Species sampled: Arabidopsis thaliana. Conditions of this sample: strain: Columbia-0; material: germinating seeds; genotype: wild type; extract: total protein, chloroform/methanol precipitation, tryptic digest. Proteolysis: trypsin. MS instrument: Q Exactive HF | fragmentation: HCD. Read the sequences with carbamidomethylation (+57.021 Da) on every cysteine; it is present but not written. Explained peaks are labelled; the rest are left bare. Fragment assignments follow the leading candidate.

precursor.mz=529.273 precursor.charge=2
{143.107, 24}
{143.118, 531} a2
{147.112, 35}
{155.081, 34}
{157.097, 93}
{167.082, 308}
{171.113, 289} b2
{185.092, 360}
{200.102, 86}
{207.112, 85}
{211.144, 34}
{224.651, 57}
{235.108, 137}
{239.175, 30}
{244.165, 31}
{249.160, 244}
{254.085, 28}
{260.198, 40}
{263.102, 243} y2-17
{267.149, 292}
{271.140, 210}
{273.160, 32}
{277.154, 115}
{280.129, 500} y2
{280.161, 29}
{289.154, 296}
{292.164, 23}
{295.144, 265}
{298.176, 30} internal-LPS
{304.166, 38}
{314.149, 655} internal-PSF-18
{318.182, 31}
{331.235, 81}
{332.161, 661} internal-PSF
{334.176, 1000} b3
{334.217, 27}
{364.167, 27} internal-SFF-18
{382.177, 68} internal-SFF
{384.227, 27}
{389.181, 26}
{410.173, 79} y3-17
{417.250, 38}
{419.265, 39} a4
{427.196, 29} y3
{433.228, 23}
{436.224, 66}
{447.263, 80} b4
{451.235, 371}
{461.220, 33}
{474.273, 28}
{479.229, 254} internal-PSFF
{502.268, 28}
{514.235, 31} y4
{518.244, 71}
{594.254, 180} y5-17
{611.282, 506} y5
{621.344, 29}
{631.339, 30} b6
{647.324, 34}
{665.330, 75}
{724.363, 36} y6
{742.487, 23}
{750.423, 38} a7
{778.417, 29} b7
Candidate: GLYLPSFFN (very strong)
Monoisotopic mass: 1056.5280 Da | Precursor neutral mass: 1056.531 Da | Cleavage: one end was not made by the enzyme | Stretches of unproven order: G1-L2, F8-N9